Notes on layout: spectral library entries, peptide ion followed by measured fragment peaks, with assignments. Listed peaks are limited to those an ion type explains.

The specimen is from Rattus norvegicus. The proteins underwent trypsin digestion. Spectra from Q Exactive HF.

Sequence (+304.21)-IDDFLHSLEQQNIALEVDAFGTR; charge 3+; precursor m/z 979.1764
[110.071, 0.75] [imm(H)]
[120.081, 0.14] [imm(F)]
[175.119, 0.09] [y1]
[225.098, 0.08] [int HS]
[333.188, 0.06] [y3]
[418.299, 0.07] [b1]
[533.326, 0.10] [b2]
[551.294, 0.45] [y5]
[648.353, 0.37] [b3]
[666.321, 0.14] [y6]
[765.389, 0.23] [y7]
[795.421, 0.56] [b4]
[894.432, 0.30] [y8]
[908.514, 0.95] [b5]
[1007.516, 0.43] [y9]
[1017.570, 0.14] [a6]
[1045.564, 0.70] [b6]
[1078.553, 1.00] [y10]
[1114.585, 0.53] [b7-H2O]
[1132.596, 0.72] [b7]
[1191.637, 0.33] [y11]
[1217.685, 0.07] [a8]
[1227.670, 0.29] [b8-H2O]
[1245.682, 0.16] [b8]
[1305.681, 0.48] [y12]
[1346.728, 0.07] [a9]
[1356.714, 0.09] [b9-H2O]
[1374.723, 0.63] [b9]
[1416.714, 0.14] [y13-NH3]
[1433.739, 0.29] [y13]
[1502.782, 0.36] [b10]
[1544.773, 0.15] [y14-NH3]
[1561.797, 0.25] [y14]
[1612.822, 0.09] [b11-H2O]
[1630.840, 0.32] [b11]
[1673.818, 0.06] [y15-NH3]
[1690.840, 0.23] [y15]
[1716.887, 0.11] [a12]
[1727.860, 0.17] [b12-NH3]
[1744.881, 0.52] [b12]
[1803.923, 0.13] [y16]
[1829.972, 0.07] [a13]
[1839.945, 0.07] [b13-H2O]
[1857.967, 0.22] [b13]
[1890.955, 0.17] [y17]
[1900.999, 0.06] [a14]
[1910.981, 0.07] [b14-H2O]
[1929.003, 0.13] [b14]
[2028.016, 0.11] [y18]
[2935.508, 0.36] [parent]
Estimated confidence: 0.99

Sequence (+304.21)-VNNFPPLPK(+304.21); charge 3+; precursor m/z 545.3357
[120.081, 0.66] [imm(F)]
[167.118, 0.02] [int PP-CO]
[183.149, 0.08] [int PL-CO]
[195.113, 0.04] [int PP]
[211.144, 0.04] [int PL]
[305.214, 0.08] [whole tag]
[308.197, 0.07] [int PPL]
[376.288, 0.04] [a1]
[404.283, 0.14] [b1]
[451.320, 0.15] [y1]
[518.325, 0.22] [b2]
[548.372, 1.00] [y2]
[604.373, 0.11] [a3]
[615.341, 0.02] [b3-NH3]
[632.368, 0.91] [b3]
[661.457, 0.08] [y3]
[751.442, 0.25] [a4]
[758.509, 0.19] [y4]
[762.410, 0.02] [b4-NH3]
[779.436, 0.42] [b4]
[855.561, 0.31] [y5]
Estimated confidence: 0.99

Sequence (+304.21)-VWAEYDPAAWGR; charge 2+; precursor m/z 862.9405
[136.076, 0.02] [imm(Y)]
[159.092, 0.03] [imm(W)]
[169.097, 0.01] [int PA]
[175.119, 0.04] [y1]
[232.141, 0.01] [y2]
[240.134, 0.02] [int PAA]
[305.215, 0.05] [whole tag]
[376.288, 0.07] [a1]
[401.193, 0.02] [y3-NH3]
[404.283, 0.16] [b1]
[418.220, 0.02] [y3]
[426.214, 0.01] [int PAAW]
[489.257, 0.01] [y4]
[562.368, 0.01] [a2]
[590.363, 0.05] [b2]
[640.320, 0.04] [y6-NH3]
[657.347, 1.00] [y6]
[661.400, 0.04] [b3]
[755.348, 0.01] [y7-NH3]
[772.373, 0.01] [y7]
[790.442, 0.06] [b4]
[935.437, 0.02] [y8]
[953.505, 0.02] [b5]
[1064.476, 0.02] [y9]
[1068.533, 0.22] [b6]
[1135.518, 0.05] [y10]
[1236.623, 0.02] [b8]
[1307.662, 0.02] [b9]
[1321.597, 0.13] [y11]
[1724.872, 0.35] [parent]
Estimated confidence: 0.99

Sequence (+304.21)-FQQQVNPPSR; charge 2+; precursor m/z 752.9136
[175.119, 0.04] [y1]
[305.214, 0.05] [whole tag]
[342.177, 0.02] [y3-NH3]
[359.204, 0.02] [y3]
[424.288, 0.03] [a1]
[439.230, 0.11] [y4-NH3]
[452.283, 0.06] [b1]
[456.256, 0.16] [y4]
[553.272, 0.03] [y5-NH3]
[570.299, 0.05] [y5]
[580.341, 0.05] [b2]
[669.368, 0.03] [y6]
[708.399, 0.04] [b3]
[743.908, 0.02] [parent-H2O++]
[797.426, 0.03] [y7]
[808.462, 0.02] [a4]
[836.458, 0.08] [b4]
[907.533, 0.01] [a5]
[925.484, 0.05] [y8]
[935.527, 0.07] [b5]
[1036.519, 0.01] [y9-NH3]
[1053.542, 0.09] [y9]
[1504.818, 1.00] [parent]
Estimated confidence: 0.99

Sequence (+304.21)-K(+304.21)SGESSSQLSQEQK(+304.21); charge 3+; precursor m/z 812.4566
[305.215, 0.10] [whole tag]
[451.320, 0.35] [y1]
[562.351, 0.08] [y2-NH3]
[579.380, 0.33] [y2]
[690.411, 0.05] [y3-H2O]
[708.421, 0.35] [y3]
[737.517, 0.12] [b1]
[818.468, 0.06] [y4-H2O]
[819.453, 0.08] [y4-NH3]
[836.480, 0.21] [y4]
[906.488, 0.05] [y5-NH3]
[923.512, 0.55] [y5]
[1010.613, 0.19] [b4]
[1036.597, 0.18] [y6]
[1097.645, 0.12] [b5]
[1164.657, 0.05] [y7]
[1184.676, 0.16] [b6]
[1251.689, 0.06] [y8]
[1253.699, 0.07] [b7-H2O]
[1271.709, 0.26] [b7]
[1371.772, 0.31] [a8]
[1381.756, 0.25] [b8-H2O]
[1399.767, 1.00] [b8]
[1425.752, 0.09] [y10]
[1484.856, 0.12] [a9]
[1512.851, 0.56] [b9]
[1571.888, 0.05] [a10]
[1581.871, 0.15] [b10-H2O]
[1599.883, 0.05] [b10]
[1698.850, 0.12] [y13]
[1709.930, 0.11] [b11-H2O]
[1727.941, 0.14] [b11]
[1856.985, 0.24] [b12]
[1985.042, 0.12] [b13]
Estimated confidence: 0.99